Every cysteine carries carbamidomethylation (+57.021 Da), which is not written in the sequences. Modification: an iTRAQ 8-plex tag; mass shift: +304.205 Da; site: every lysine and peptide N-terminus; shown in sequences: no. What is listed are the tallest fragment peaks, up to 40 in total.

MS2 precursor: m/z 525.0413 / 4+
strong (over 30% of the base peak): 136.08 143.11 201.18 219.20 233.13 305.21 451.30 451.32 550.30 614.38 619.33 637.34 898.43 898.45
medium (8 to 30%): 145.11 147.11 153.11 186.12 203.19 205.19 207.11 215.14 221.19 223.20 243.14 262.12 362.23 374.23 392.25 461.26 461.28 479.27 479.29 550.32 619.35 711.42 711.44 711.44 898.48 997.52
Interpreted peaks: 451.32 y1 +K | 614.38 y2 +Y | 711.44 y3 +P | 392.25 b1 +S | 479.27 b2 +S | 550.30 b3 +A | 637.34 b4 +S | 898.45 b6 +FN | 997.52 b7 +V | 619.33 b4-H2O | 136.08 immonium Y | 305.21 tag ion
Sequence: SSASFNVIEFPYK
Confidence: near certain
Modified residues: only the fixed ones
Formula: C84[13C]14H149N21[15N]2O27
Theoretical neutral mass: 2096.1404 Da
Intensity explained: 40%
Protein: Integrin subunit alpha V (ITGAV, A0ABI7YCS4)
Location: 950-962
Taxon: Felis catus
Neutral mass: 2096.136 Da

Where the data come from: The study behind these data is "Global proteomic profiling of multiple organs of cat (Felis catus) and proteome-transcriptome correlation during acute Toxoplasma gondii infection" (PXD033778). Sample organism: Felis catus. Experimental condition: time: 7 days post-infection. Protease for the digest: trypsin. The mass spectrometer was TripleTOF 5600.